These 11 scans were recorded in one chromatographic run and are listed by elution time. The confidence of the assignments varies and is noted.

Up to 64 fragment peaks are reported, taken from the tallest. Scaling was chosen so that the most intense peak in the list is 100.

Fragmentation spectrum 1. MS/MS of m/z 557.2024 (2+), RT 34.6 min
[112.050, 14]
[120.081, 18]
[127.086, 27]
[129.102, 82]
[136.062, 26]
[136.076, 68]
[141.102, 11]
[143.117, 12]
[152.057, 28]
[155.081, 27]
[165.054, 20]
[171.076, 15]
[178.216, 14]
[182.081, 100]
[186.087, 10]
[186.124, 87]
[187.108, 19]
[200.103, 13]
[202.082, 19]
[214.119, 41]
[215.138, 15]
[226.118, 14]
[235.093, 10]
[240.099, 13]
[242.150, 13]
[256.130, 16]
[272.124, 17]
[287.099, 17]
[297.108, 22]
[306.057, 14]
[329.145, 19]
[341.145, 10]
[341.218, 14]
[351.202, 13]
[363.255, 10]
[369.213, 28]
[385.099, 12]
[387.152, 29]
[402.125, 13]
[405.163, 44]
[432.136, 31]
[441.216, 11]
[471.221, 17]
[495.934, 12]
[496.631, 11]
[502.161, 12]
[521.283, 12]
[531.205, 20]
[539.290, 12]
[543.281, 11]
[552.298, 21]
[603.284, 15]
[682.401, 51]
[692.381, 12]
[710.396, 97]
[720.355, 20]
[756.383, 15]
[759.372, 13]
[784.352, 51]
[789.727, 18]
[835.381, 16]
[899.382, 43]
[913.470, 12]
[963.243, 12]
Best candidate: NSDDVDGNDY (prob. 90%)
Precursor error: +0.7 ppm | Intensity explained: 17% | Bonds covered: 5 of 9 | Neutral mass: 1112.390 Da
Fragment matches: y1 182.08; y2 297.11; b2 202.08; b4 432.14; b5 531.21; Imm-Y 136.08

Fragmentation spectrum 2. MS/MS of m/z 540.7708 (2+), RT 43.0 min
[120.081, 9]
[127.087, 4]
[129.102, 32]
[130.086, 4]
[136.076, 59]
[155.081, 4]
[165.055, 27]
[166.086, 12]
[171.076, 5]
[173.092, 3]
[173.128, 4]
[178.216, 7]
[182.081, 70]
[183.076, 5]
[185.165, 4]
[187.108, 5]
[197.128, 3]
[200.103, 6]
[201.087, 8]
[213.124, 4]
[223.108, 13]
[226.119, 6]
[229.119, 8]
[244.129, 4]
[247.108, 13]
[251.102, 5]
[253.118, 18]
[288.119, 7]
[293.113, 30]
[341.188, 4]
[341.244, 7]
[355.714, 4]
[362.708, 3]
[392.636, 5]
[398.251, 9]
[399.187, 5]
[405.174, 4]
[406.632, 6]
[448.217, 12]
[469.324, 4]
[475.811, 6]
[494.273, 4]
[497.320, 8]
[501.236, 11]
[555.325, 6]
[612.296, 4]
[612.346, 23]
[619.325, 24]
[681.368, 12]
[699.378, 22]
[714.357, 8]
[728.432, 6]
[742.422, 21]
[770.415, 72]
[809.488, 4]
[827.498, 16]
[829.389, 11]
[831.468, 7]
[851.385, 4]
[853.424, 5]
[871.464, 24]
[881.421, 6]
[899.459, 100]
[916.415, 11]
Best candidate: not identified
Neutral mass: 1079.527 Da

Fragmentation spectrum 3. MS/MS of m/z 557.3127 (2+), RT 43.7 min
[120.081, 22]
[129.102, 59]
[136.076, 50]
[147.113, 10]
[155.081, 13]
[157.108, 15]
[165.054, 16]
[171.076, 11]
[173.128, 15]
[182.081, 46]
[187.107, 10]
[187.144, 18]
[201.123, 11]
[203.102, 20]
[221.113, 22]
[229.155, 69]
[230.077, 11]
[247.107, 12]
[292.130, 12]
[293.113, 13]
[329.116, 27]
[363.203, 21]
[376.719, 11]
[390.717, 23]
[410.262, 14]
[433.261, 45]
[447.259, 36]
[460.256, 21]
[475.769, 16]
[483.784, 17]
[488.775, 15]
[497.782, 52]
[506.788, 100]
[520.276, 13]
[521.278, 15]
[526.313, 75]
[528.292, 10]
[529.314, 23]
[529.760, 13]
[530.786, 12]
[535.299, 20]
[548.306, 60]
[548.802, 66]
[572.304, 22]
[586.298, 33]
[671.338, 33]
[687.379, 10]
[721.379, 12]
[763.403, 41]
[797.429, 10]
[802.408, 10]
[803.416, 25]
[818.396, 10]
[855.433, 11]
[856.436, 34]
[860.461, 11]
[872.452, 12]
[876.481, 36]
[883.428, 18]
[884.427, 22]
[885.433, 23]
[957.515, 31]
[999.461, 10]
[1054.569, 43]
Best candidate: RPRPSWITT (prob. 98%)
Precursor error: +1.6 ppm | Intensity explained: 27% | Bonds covered: 7 of 8 | Neutral mass: 1112.611 Da
Fragment matches: y2 221.11; y4 520.28; y7 860.46; y8 957.52; b3 410.26; b6 2+ 390.72; b7 2+ 447.26; b8 2+ 497.78; y2-H2O 203.10; b6-NH3 763.40; b7-NH3 876.48; b8-H2O 2+ 488.78; parent-H2O 2+ 548.31; parent-NH3 2+ 548.80

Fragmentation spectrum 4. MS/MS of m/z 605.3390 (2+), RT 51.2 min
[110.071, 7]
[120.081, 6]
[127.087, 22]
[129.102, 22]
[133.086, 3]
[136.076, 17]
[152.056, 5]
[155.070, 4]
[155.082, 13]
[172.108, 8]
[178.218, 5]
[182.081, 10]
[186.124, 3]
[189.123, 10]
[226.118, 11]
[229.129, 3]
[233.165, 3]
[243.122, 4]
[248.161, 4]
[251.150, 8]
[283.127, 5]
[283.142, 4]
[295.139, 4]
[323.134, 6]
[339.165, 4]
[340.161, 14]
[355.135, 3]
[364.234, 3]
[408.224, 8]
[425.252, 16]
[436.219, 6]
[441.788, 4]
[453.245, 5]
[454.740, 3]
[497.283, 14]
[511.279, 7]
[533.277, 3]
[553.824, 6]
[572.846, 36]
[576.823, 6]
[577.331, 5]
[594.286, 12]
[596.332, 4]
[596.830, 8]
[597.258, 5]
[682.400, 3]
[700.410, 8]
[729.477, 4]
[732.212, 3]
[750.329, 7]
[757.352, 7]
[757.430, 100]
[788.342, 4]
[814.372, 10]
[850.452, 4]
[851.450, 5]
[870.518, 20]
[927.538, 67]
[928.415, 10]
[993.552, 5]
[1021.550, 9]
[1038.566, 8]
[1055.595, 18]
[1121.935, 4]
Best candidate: GPQGLAGQRGIVG (prob. 85%) or anything else (prob. 15%)
Precursor error: +0.7 ppm | Intensity explained: 50% | Bonds covered: 5 of 12 | Neutral mass: 1208.663 Da
Fragment matches: y8 757.43; y9 870.52; y10 927.54; y11 1055.60; y12 2+ 576.82; b2 155.08; b3 283.14; b4 340.16; b5 453.25; y11-NH3 1038.57; b4-NH3 323.13; b5-NH3 436.22; a2 127.09; a5 425.25; parent-H2O 2+ 596.33; parent-NH3 2+ 596.83; int(PQ) 226.12

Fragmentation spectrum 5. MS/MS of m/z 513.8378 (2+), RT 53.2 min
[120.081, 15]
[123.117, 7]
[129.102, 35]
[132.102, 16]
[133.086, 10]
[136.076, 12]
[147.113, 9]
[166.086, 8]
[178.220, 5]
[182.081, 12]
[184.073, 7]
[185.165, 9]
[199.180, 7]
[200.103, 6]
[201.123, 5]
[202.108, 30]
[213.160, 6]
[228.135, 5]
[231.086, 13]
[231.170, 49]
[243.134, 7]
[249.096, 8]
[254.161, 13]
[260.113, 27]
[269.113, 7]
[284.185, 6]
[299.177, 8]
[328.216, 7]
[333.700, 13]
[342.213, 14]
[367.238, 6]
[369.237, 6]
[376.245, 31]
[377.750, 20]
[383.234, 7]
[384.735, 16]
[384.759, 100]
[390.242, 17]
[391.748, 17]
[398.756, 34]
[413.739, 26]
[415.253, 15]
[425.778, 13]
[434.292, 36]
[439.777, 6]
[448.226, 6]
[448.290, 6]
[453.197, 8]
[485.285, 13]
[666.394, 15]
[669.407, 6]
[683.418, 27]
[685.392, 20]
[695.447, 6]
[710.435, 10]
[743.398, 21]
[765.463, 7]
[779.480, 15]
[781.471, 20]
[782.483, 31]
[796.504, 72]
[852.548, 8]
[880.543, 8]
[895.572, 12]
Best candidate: KQKANLIVL (prob. 55%) or anything else (prob. 45%)
Neutral mass: 1025.661 Da
Fragment matches: y1 132.10; y2 231.17; b6 683.42; b6 2+ 342.21; b7 796.50; b7 2+ 398.76; b8 895.57; b8 2+ 448.29; y2-H2O 213.16; b6-NH3 666.39; b6-NH3 2+ 333.70; b7-NH3 779.48; b7-NH3 2+ 390.24; b8-NH3 2+ 439.78

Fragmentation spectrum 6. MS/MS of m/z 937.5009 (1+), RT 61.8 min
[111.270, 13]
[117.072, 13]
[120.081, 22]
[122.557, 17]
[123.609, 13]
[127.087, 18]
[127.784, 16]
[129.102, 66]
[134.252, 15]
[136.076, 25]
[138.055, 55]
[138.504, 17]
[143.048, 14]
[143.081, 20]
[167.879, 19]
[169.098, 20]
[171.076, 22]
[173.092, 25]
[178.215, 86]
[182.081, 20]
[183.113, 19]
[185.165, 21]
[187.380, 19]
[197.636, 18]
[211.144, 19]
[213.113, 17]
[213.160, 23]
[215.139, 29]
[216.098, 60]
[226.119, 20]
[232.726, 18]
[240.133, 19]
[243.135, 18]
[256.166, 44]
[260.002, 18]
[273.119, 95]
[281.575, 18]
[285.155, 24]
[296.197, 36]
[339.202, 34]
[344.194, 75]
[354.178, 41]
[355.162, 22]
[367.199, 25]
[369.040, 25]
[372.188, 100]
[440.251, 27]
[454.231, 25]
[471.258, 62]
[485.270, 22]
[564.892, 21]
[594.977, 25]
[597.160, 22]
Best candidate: SQGVVLTAY (prob. 90%)
Precursor error: +2.1 ppm | Intensity explained: 38% | Bonds covered: 5 of 8 | Neutral mass: 936.494 Da
Fragment matches: y1 182.08; b2 216.10; b3 273.12; b4 372.19; b5 471.26; b4-H2O 354.18; b4-NH3 355.16; b5-NH3 454.23; a4 344.19; int(GVV) 256.17; int(QGV) 285.16; Imm-Y 136.08

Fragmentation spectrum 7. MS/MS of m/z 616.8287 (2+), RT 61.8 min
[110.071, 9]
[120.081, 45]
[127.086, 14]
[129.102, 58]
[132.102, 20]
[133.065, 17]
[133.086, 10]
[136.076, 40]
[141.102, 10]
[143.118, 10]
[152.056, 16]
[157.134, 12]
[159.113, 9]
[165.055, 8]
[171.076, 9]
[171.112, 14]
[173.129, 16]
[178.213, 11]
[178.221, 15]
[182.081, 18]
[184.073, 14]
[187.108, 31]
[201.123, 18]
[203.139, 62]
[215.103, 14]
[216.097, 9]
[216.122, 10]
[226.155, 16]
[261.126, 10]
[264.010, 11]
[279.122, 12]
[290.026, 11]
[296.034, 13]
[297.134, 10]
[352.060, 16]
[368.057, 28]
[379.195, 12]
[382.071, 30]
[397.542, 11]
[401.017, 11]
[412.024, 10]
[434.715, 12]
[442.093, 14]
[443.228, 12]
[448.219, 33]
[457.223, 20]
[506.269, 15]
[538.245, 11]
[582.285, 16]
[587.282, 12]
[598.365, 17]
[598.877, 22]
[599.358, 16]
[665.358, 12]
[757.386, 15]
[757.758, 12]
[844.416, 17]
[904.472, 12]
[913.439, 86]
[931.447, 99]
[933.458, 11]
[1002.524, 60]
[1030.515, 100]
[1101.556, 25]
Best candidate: DVSRELGSSVAL (prob. 98%)
Precursor error: +1.6 ppm | Intensity explained: 42% | Bonds covered: 7 of 11 | Neutral mass: 1231.643 Da
Fragment matches: y1 132.10; y2 203.14; b2 215.10; b5 587.28; b7 757.39; b7 2+ 379.20; b8 844.42; b9 931.45; b10 1030.52; b11 1101.56; b9-H2O 913.44; b9-H2O 2+ 457.22; a2 187.11; a10 1002.52

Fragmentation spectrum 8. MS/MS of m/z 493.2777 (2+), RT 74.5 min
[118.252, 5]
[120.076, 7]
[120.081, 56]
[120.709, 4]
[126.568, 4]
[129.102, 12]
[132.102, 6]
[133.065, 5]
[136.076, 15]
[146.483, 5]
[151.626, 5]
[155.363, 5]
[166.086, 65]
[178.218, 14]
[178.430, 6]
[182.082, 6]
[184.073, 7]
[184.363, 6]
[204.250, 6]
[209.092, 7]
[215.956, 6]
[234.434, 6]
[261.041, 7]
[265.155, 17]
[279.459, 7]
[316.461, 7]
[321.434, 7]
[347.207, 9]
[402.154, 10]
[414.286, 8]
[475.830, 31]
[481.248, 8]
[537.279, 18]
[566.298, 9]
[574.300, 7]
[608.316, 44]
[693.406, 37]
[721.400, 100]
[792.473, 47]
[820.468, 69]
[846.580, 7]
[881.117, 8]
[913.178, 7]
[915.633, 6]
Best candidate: (pyro)-QPATRAIVF (prob. 90%)
Precursor error: +1.6 ppm | Intensity explained: 63% | Bonds covered: 5 of 8 | Neutral mass: 984.541 Da
Fragment matches: y1 166.09; y2 265.16; b2 209.09; b5 537.28; b6 608.32; b7 721.40; b8 820.47; a7 693.41; a8 792.47; Imm-F 120.08

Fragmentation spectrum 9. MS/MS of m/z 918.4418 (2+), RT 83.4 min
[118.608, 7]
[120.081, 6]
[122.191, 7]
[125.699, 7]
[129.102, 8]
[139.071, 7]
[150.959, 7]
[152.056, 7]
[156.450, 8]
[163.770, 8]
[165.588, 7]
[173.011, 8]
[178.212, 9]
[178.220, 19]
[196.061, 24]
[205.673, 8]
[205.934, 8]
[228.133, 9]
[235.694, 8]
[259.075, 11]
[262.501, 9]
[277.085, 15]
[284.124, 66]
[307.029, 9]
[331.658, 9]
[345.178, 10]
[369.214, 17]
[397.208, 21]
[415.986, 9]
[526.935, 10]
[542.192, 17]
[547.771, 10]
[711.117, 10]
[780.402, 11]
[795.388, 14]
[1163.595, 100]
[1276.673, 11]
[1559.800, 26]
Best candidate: EM(ox)PADLPSLAADFVESK (prob. 90%)
Precursor error: +1.7 ppm | Intensity explained: 60% | Bonds covered: 4 of 16 | Neutral mass: 1834.869 Da
Fragment matches: y7 795.39; y11 1163.60; y12 1276.67; y15 1559.80; y15 2+ 780.40; b2 277.09; y1-H2O 129.10; y3-H2O 345.18; b2-H2O 259.08; b5-H2O 542.19; int(PAD) 284.12; int(PSLA) 369.21; int(PADL) 397.21; Imm-F 120.08

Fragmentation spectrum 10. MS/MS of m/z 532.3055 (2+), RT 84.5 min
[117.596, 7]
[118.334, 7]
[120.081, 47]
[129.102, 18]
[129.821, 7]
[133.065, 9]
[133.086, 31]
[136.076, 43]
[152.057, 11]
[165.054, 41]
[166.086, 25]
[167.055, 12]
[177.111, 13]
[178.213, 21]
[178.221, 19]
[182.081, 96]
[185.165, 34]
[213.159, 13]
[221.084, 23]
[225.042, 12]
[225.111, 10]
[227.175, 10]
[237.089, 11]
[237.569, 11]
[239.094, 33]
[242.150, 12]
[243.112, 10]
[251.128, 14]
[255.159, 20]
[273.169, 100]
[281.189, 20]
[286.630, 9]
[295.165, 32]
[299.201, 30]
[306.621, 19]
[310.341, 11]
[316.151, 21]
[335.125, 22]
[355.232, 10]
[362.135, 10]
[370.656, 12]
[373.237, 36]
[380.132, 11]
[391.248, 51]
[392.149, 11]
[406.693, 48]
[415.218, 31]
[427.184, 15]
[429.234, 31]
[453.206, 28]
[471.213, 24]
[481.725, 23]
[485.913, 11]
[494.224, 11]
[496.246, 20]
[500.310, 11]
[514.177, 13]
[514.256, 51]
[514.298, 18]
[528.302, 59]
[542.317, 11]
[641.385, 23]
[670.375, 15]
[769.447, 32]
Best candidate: IVSDLIQIY (prob. 95%)
Precursor error: +0.3 ppm | Intensity explained: 29% | Bonds covered: 6 of 8 | Neutral mass: 1062.596 Da
Fragment matches: y1 182.08; y2 295.17; b2 213.16; b4 415.22; b5 528.30; b6 641.39; b7 769.45; a2 185.17; a5 500.31; int(SDL) 316.15; int(LIQ) 355.23; int(SDLI) 429.23; Imm-Y 136.08

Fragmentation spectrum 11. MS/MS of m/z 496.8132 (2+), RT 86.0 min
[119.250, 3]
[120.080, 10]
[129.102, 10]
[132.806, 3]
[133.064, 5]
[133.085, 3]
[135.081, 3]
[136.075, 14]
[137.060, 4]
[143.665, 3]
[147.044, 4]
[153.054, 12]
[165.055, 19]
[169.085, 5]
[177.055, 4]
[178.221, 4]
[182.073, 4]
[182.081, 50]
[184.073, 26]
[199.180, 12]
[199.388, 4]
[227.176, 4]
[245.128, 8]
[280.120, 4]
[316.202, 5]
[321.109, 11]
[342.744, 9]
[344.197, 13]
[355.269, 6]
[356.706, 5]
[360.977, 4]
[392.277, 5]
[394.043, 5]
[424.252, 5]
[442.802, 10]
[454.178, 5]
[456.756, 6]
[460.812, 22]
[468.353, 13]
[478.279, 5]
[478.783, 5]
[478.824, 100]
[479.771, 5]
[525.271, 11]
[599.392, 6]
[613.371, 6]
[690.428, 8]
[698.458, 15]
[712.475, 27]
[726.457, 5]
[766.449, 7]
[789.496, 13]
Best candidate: LLKIPFVY (prob. 80%) or anything else (prob. 20%)
Neutral mass: 991.612 Da
Fragment matches: y1 182.08; y4 525.27; y6 766.45; b2 227.18; b3 355.27; b4 468.35; b6 712.48; a2 199.18; int(PFV) 344.20; Imm-F 120.08; Imm-Y 136.08

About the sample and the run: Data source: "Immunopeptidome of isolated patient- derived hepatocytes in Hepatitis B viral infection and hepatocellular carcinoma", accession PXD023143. The sample was taken from Homo sapiens. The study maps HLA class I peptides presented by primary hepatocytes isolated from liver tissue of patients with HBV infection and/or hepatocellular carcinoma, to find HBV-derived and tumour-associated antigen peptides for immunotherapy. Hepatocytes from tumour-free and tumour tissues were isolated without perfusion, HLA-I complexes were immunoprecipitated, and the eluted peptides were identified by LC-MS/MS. Experimental condition: extract: HLA-I bound peptides (immunoprecipitation). Undigested sample; no protease applied. The measurements used Orbitrap Fusion Lumos as the mass spectrometer and HCD for fragmentation.